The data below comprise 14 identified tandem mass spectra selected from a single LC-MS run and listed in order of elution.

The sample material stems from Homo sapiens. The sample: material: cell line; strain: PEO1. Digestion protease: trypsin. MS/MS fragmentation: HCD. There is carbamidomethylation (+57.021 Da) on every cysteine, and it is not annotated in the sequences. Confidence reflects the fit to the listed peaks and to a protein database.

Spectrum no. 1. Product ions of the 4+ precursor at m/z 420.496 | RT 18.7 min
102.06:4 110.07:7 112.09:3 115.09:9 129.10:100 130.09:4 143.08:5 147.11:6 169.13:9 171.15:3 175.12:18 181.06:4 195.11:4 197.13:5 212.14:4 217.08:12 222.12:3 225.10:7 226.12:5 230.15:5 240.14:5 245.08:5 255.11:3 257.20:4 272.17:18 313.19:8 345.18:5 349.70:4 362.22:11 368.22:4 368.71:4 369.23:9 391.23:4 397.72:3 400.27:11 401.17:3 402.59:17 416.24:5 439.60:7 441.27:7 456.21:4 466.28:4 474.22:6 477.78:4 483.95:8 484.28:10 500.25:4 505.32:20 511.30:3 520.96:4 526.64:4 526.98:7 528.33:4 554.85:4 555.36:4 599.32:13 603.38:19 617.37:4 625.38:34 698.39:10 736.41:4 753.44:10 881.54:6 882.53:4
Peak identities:
- immonium E, 102.06
- immonium R-NH3, 112.09
- int(PV-CO), 169.13
- y1, 175.12
- int(PV), 197.13
- b2-H2O, 212.14
- int(DE-CO), 217.08
- int(QP), 226.12
- b2, 230.15
- int(DE), 245.08
- int(KK), 257.20
- y2, 272.17
- y5^2+, 313.19
- b3, 345.18
- y6-NH3^2+, 368.71
- y3, 400.27
- y10^3+, 402.59
- precursor-NH3^4+, 416.24
- y7^2+, 441.27
- b4-H2O, 456.21
- b4, 474.22
- y12^3+, 483.95
- y12^3+ 13C, 484.28
- y8^2+, 505.32
- y4-NH3, 511.30
- y13^3+, 526.64
- y13^3+ 13C, 526.98
- y4, 528.33
- y9^2+, 554.85
- y9^2+ 13C, 555.36
- y10^2+, 603.38
- y5, 625.38
- y6-NH3, 736.41
- y6, 753.44
- y7, 881.54
Match: TKDEPVKKQPQKPR (secure, 99%)

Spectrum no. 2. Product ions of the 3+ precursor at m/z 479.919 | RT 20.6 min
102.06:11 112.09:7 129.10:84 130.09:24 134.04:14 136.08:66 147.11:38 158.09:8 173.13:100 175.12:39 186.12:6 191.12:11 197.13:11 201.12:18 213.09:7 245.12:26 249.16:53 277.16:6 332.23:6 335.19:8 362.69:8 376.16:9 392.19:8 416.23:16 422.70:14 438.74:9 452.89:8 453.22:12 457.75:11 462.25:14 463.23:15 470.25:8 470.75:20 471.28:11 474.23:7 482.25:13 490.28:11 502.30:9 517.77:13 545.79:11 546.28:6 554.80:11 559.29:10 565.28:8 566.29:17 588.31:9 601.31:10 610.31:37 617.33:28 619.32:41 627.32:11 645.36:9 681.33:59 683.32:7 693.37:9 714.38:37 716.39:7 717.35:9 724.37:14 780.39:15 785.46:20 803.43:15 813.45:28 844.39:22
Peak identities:
- immonium E, 102.06
- y1-H2O, 129.10
- y1-NH3, 130.09
- y1, 147.11
- a2, 173.13
- b2, 201.12
- y3, 335.19
- y9^2+, 490.28
- y10-H2O^2+, 545.79
- y10-NH3^2+, 546.28
- y10^2+, 554.80
- y5, 565.28
- y11-H2O^2+, 610.31
- y11^2+, 619.32
- y6, 693.37
Match: SLEEGTKKTETSK (secure, 99%)

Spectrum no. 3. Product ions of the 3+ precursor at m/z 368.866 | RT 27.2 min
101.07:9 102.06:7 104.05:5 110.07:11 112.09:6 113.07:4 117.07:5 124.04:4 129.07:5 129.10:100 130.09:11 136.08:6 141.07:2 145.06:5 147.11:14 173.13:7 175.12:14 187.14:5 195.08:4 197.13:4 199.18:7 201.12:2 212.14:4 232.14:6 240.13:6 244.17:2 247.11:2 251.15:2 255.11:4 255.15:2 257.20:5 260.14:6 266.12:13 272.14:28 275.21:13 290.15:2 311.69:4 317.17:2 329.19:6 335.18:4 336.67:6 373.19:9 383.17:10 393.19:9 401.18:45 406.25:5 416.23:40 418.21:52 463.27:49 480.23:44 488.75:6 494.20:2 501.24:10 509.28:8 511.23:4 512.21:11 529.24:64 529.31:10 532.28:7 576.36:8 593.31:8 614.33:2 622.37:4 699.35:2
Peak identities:
- immonium Q, 101.07
- immonium E, 102.06
- immonium M, 104.05
- immonium R-NH3, 112.09
- y1-H2O, 129.10
- y1-NH3, 130.09
- y1, 147.11
- y4^2+, 232.14
- b2-NH3, 255.11
- y2-H2O, 257.20
- b2, 272.14
- y2, 275.21
- int(GMK), 317.17
- a3, 373.19
- b3-H2O, 383.17
- b3, 401.18
- y3, 406.25
- y4, 463.27
- a4, 501.24
- b4-H2O, 511.23
- b4-NH3, 512.21
- b4, 529.24
- y5, 576.36
Match: RDEQLGMKK (secure, 99%)

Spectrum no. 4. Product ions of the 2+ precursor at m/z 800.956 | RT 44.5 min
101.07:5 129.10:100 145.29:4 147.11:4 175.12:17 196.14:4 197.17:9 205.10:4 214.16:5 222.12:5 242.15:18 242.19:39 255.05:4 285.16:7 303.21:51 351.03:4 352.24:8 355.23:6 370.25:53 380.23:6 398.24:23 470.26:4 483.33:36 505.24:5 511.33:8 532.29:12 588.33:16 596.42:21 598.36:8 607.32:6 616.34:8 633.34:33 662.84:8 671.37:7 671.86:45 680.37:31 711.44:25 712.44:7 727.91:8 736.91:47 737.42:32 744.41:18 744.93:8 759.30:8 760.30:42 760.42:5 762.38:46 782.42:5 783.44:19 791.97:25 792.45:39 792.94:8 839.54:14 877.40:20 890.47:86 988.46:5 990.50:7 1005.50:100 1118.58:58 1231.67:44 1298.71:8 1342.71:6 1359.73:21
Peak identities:
- immonium Q, 101.07
- y1-H2O, 129.10
- y1, 147.11
- int(QL-CO), 214.16
- int(QL), 242.15
- b2, 242.19
- y2, 303.21
- b3-H2O, 352.24
- int(QLI), 355.23
- b3, 370.25
- int(QLID), 470.26
- b4, 483.33
- y4, 532.29
- b5, 596.42
- y10^2+, 616.34
- y5, 633.34
- y11-H2O^2+, 671.37
- y11-NH3^2+, 671.86
- y11^2+, 680.37
- b6, 711.44
- b12^2+, 727.91
- y12^2+, 744.41
- y6, 762.38
- precursor-NH3^2+, 792.45
- b7, 839.54
- y7, 890.47
- y8-NH3, 988.46
- y8, 1005.50
- y9, 1118.58
- y10, 1231.67
- b11, 1298.71
- y11-NH3, 1342.71
- y11, 1359.73
Match: LKQLIDKETNDRK (secure, 99%)

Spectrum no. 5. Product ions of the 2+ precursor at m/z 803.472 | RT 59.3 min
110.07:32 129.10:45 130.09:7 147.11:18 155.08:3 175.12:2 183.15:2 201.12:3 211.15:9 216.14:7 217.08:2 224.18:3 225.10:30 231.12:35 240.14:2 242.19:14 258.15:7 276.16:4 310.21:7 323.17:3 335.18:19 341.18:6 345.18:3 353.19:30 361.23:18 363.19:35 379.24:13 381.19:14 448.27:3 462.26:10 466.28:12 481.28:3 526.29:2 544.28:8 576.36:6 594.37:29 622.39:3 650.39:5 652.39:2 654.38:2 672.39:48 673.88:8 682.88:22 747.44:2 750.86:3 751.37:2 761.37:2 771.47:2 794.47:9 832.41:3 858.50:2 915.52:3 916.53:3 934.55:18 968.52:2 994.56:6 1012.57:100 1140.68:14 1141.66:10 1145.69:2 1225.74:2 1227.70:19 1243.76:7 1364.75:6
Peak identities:
- immonium H, 110.07
- y1-H2O, 129.10
- y1-NH3, 130.09
- y1, 147.11
- int(PG), 155.08
- int(PL-CO), 183.15
- int(PL), 211.15
- int(SK), 216.14
- int(SE), 217.08
- b2-H2O, 224.18
- int(HS), 225.10
- b2, 242.19
- y2-H2O, 258.15
- y2, 276.16
- int(VPL), 310.21
- int(KHS-H2O), 335.18
- int(PGSV), 341.18
- y3-H2O, 345.18
- int(KHS), 353.19
- b3-H2O, 361.23
- y3, 363.19
- b3, 379.24
- b4-H2O, 448.27
- y4, 462.26
- b4, 466.28
- int(PLVSE), 526.29
- b5-H2O, 576.36
- b5, 594.37
- b12^2+, 622.39
- y6-H2O, 654.38
- y6, 672.39
- y13-H2O^2+, 673.88
- y13^2+, 682.88
- y7, 771.47
- precursor-H2O^2+, 794.47
- y8, 858.50
- y9, 915.52
- b9-H2O, 916.53
- b9, 934.55
- y10-H2O, 994.56
- y10, 1012.57
- y11, 1140.68
- b12-H2O, 1225.74
- y12, 1227.70
- b12, 1243.76
- y13, 1364.75
Match: IKHSKPGSVPLVSEK (secure, 99%)

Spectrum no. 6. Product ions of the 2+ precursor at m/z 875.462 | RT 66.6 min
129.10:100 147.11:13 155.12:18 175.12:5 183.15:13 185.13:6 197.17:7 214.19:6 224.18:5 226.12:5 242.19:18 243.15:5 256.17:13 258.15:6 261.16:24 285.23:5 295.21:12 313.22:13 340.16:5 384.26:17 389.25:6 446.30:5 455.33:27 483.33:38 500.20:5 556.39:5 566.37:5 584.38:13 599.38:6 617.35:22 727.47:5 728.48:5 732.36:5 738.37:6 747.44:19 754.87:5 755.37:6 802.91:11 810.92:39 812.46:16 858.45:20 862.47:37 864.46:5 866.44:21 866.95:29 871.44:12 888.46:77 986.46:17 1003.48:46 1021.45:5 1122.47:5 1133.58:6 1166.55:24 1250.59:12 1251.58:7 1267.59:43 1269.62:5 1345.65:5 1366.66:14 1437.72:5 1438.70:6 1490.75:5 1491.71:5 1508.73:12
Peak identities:
- y1-H2O, 129.10
- y1, 147.11
- int(LA), 185.13
- a2, 214.19
- b2-H2O, 224.18
- b2, 242.19
- int(LAA), 256.17
- y2, 261.16
- a3, 285.23
- b3-H2O, 295.21
- b3, 313.22
- b4, 384.26
- y3, 389.25
- a5, 455.33
- b5, 483.33
- b6-H2O, 566.37
- b6, 584.38
- y5, 617.35
- y6, 732.36
- b7, 747.44
- y14^2+, 754.87
- y14^2+ 13C, 755.37
- y15-NH3^2+, 802.91
- b8, 862.47
- precursor-H2O^2+, 866.44
- precursor-NH3^2+, 866.95
- y8-NH3, 871.44
- y8, 888.46
- y9-NH3, 986.46
- y9, 1003.48
- b11, 1133.58
- y10, 1166.55
- y11, 1267.59
- y12, 1366.66
- y13, 1437.72
- y14-H2O, 1490.75
- y14-NH3, 1491.71
- y14, 1508.73
Match: KLAAVTYN[Deamidated]GVDNNKNK (secure, 99%)

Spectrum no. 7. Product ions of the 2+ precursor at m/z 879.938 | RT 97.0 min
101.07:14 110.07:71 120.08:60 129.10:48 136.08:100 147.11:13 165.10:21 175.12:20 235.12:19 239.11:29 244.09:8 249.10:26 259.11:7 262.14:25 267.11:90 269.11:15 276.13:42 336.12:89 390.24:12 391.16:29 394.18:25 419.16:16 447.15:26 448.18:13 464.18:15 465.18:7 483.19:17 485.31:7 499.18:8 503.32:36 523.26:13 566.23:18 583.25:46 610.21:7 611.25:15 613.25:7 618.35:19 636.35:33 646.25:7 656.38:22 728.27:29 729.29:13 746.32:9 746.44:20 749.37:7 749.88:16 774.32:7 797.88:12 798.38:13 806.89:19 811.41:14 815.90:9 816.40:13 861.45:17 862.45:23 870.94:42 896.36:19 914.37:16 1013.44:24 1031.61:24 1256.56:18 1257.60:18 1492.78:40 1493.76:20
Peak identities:
- immonium Q, 101.07
- immonium H, 110.07
- y1-H2O, 129.10
- y1, 147.11
- a2, 239.11
- b2-H2O, 249.10
- y2, 262.14
- b2, 267.11
- y3, 390.24
- b4-NH3, 465.18
- y4-H2O, 485.31
- y4, 503.32
- b5, 613.25
- y5, 618.35
- b6, 728.27
- y6, 746.44
- b13^2+, 749.37
- b14-H2O^2+, 797.88
- b14-NH3^2+, 798.38
- b14^2+, 806.89
- y14^2+, 811.41
- precursor-H2O^2+, 870.94
- b8-H2O, 896.36
- b8, 914.37
- b9, 1013.44
- y9, 1031.61
- b11, 1256.56
- y13, 1492.78
Match: HESQMDSVVKDLKDK (secure, 99%)

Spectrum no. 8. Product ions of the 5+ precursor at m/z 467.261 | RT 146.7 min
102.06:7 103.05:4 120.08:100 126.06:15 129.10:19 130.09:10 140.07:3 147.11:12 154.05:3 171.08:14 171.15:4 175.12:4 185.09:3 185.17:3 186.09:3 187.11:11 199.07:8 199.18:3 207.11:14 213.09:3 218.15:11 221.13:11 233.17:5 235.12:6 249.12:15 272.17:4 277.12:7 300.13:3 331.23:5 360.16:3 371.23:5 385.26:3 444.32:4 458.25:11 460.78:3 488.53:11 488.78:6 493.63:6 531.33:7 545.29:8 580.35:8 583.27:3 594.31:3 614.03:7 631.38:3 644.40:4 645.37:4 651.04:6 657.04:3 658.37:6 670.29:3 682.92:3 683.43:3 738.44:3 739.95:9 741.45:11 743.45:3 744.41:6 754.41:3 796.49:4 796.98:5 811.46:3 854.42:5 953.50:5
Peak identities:
- a1, 102.06
- immonium F, 120.08
- y1-H2O, 129.10
- y1-NH3, 130.09
- y1, 147.11
- b2-H2O, 199.07
- y2, 218.15
- int(TF-CO), 221.13
- int(TF), 249.12
- int(FE), 277.12
- y3, 331.23
- y7^2+, 371.23
- y4, 444.32
- y13^3+, 493.63
- y14^3+, 531.33
- y15^3+, 580.35
- y16^3+, 614.03
- y6, 644.40
- y17^3+, 657.04
- y12^2+, 682.92
- y12^2+ 13C, 683.43
- y13^2+, 739.95
- y7, 741.45
- y14^2+, 796.49
- y14^2+ 13C, 796.98
Match: ESFETFINKRPNKPAELIAK (secure, 99%)

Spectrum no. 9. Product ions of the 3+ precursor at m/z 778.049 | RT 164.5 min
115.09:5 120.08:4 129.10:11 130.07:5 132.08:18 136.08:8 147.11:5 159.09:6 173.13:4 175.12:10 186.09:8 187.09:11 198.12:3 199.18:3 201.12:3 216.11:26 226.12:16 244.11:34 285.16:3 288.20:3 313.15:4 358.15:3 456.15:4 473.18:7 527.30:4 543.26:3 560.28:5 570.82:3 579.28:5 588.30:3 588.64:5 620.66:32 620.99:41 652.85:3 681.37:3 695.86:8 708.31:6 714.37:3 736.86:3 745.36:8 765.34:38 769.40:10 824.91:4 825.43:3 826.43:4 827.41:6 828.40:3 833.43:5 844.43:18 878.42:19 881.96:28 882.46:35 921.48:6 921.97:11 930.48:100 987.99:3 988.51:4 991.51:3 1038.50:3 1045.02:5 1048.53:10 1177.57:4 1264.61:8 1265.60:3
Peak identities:
- immonium F, 120.08
- immonium Y, 136.08
- immonium W, 159.09
- y1, 175.12
- int(AGG), 186.09
- int(PQ-CO), 198.12
- a2, 216.11
- int(PQ), 226.12
- b2, 244.11
- b3, 358.15
- b4-NH3, 456.15
- b4, 473.18
- y11^2+, 570.82
- y13^2+, 695.86
- y14^2+, 769.40
- y15-NH3^2+, 824.91
- y8-NH3, 825.43
- y8-NH3 13C, 826.43
- y15^2+, 833.43
- y16^2+, 881.96
- y16^2+ 13C, 882.46
- y17-H2O^2+, 921.48
- y17-NH3^2+, 921.97
- y17^2+, 930.48
- y18^2+, 987.99
- y19^2+, 1045.02
Match: GWNDPPQFSYGLQTQAGGPRR (probable, 90%)

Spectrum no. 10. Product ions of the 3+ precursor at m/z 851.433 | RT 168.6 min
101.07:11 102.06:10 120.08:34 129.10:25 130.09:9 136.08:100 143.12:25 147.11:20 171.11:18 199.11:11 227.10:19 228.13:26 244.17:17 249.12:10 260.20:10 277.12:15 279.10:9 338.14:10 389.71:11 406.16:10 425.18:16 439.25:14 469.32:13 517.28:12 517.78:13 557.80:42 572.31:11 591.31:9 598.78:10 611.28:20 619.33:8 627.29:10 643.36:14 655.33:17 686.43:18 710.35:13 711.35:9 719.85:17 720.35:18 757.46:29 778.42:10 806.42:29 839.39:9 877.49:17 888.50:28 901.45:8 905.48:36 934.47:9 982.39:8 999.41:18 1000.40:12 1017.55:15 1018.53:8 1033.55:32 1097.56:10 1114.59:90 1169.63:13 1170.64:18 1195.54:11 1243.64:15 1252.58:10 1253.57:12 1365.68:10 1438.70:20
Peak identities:
- immonium Q, 101.07
- immonium E, 102.06
- immonium F, 120.08
- y1-H2O, 129.10
- y1-NH3, 130.09
- immonium Y, 136.08
- y1, 147.11
- int(EP-CO), 199.11
- int(EP), 227.10
- int(VQ), 228.13
- int(FE-CO), 249.12
- y2, 260.20
- int(FE), 277.12
- int(FEE), 406.16
- b9^2+, 517.28
- b9^2+ 13C, 517.78
- y10^2+, 557.80
- b6, 643.36
- b11^2+, 655.33
- y6, 686.43
- b12^2+, 719.85
- b12^2+ 13C, 720.35
- y7, 757.46
- a7, 778.42
- b7, 806.42
- a8, 877.49
- y8, 888.50
- b8, 905.48
- y9, 1017.55
- b9, 1033.55
- y10-NH3, 1097.56
- y10, 1114.59
- y11, 1243.64
- b12, 1438.70
Match: RKTGEAYVQFEEPEMANQALLK (secure, 99%)

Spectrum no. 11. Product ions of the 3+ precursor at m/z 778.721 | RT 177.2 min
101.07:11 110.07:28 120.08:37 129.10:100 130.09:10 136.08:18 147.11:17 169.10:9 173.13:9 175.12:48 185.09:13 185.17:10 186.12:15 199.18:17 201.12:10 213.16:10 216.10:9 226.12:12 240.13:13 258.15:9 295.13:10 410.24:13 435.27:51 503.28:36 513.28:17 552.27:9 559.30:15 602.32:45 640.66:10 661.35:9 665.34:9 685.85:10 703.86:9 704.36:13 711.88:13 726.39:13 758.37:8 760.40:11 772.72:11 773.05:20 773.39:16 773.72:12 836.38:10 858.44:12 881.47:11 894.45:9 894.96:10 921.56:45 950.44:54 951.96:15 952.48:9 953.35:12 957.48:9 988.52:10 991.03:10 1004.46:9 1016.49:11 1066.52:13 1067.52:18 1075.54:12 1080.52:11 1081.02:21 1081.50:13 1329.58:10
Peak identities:
- immonium F, 120.08
- y1, 175.12
- b2, 185.09
- int(AGS), 216.10
- a3, 258.15
- y6^2+, 410.24
- y3, 435.27
- y8^2+, 503.28
- y13^2+, 703.86
- y13^2+ 13C, 704.36
- y14^2+, 760.40
- precursor-H2O^3+, 772.72
- precursor-NH3^3+, 773.05
- b16^2+, 836.38
- y16-NH3^2+, 894.45
- y16-NH3^2+ 13C, 894.96
- b18^2+, 950.44
- y17-NH3^2+, 951.96
- y8-NH3, 988.52
- y18-NH3^2+, 1016.49
- y19-H2O^2+, 1066.52
- y19^2+, 1075.54
- b20^2+, 1080.52
- b20^2+ 13C, 1081.02
- b13, 1329.58
Match: [Acetyl]-AATEDERLAGSGEGERLDFLR (probable, 90%)

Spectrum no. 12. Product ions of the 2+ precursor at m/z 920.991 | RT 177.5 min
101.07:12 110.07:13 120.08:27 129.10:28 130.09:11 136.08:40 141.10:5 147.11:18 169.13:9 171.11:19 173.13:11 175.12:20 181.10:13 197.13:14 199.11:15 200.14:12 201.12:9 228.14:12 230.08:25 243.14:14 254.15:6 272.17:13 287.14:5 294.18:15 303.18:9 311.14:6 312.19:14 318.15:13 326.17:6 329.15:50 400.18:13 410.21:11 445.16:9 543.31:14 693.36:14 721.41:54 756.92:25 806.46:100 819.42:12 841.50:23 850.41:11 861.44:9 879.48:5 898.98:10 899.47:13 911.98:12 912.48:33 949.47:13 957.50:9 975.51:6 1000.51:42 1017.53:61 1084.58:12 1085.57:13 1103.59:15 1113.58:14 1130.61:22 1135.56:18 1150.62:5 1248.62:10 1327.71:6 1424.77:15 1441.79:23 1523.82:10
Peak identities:
- immonium Y, 136.08
- int(VA), 171.11
- y1, 175.12
- int(PT-H2O), 181.10
- int(PT), 199.11
- b2, 230.08
- y2, 272.17
- int(PTI-H2O), 294.18
- b3-H2O, 311.14
- int(PTI), 312.19
- b3, 329.15
- b4, 400.18
- b7-H2O, 693.36
- y12^2+, 721.41
- y13^2+, 756.92
- y14^2+, 806.46
- y6, 819.42
- precursor-H2O^2+, 911.98
- precursor-NH3^2+, 912.48
- y8-NH3, 1000.51
- y8, 1017.53
- y9-NH3, 1113.58
- y9, 1130.61
- y11-NH3, 1327.71
- y12-NH3, 1424.77
- y12, 1441.79
Match: NDVAPTIIPTPMYRPR (secure, 99%)

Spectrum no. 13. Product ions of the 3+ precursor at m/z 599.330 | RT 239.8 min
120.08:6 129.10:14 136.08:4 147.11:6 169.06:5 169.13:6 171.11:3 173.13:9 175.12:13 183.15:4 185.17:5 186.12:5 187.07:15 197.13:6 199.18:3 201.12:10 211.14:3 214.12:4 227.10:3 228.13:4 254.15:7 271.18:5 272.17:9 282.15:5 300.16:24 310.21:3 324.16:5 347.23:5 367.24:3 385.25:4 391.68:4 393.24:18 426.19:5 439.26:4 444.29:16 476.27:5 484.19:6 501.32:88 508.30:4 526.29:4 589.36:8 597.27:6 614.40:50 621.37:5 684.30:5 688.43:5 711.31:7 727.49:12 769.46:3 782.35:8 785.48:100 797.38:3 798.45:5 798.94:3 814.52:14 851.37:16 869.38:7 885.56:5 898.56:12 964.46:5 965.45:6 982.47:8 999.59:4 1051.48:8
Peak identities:
- int(LG), 171.11
- a2, 173.13
- y1, 175.12
- b2, 201.12
- int(GGV), 214.12
- int(PE), 227.10
- int(LN), 228.13
- y2-NH3, 271.18
- int(SPP), 282.15
- int(PPE), 324.16
- int(ASLL), 385.25
- y4, 444.29
- int(PPEC), 484.19
- y5, 501.32
- int(PPECL), 597.27
- y6, 614.40
- b6, 684.30
- int(PPECLN), 711.31
- y7, 727.49
- b7, 797.38
- y15^2+, 798.45
- y8, 814.52
- y9, 885.56
- b9-H2O, 964.46
- b9-NH3, 965.45
- b9, 982.47
- y10, 999.59
- b10-H2O, 1051.48
Match: LSPPECLNASLLGGVLR (secure, 99%)

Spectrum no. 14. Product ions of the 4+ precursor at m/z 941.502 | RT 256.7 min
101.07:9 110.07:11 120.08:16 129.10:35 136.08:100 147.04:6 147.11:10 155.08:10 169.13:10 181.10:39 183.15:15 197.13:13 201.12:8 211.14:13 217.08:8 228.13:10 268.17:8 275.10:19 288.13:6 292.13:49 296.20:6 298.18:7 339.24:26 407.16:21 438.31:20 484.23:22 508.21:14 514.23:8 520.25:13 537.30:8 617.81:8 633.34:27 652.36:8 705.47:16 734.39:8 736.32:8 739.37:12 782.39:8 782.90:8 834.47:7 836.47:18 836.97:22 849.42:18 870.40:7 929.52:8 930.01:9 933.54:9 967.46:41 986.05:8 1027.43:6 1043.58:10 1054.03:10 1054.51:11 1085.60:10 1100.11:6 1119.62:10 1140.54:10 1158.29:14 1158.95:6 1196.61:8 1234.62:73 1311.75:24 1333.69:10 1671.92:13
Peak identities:
- immonium Q, 101.07
- immonium H, 110.07
- y1-H2O, 129.10
- immonium Y, 136.08
- y1, 147.11
- int(PG), 155.08
- int(PV-CO), 169.13
- int(IP-CO), 183.15
- int(PV), 197.13
- int(LS), 201.12
- int(IP), 211.14
- int(DT), 217.08
- int(VQ), 228.13
- int(PGL), 268.17
- b2-NH3, 275.10
- b2, 292.13
- int(PVV), 296.20
- int(PLK), 339.24
- b3, 407.16
- int(VPLK), 438.31
- y8^2+, 484.23
- b4, 508.21
- b9^2+, 514.23
- int(PGVEH), 520.25
- y4, 537.30
- y11^2+, 617.81
- int(PGVEHI), 633.34
- int(PVVQID), 652.36
- y6, 739.37
- b14^2+, 782.39
- b14^2+ 13C, 782.90
- y15^2+, 836.47
- y15^2+ 13C, 836.97
- y7, 870.40
- y17^2+, 929.52
- y8, 967.46
- y18^2+, 986.05
- y19^2+, 1043.58
- y30^3+, 1085.60
- y20^2+, 1100.11
- b10, 1140.54
- y11, 1234.62
- y24^2+, 1311.75
- y12, 1333.69
- y15, 1671.92
Match: YQDTPGVEHIPVVQIDLSVPLKVPGLPMSDQYVK picked at isotope +1 (probable, 90%)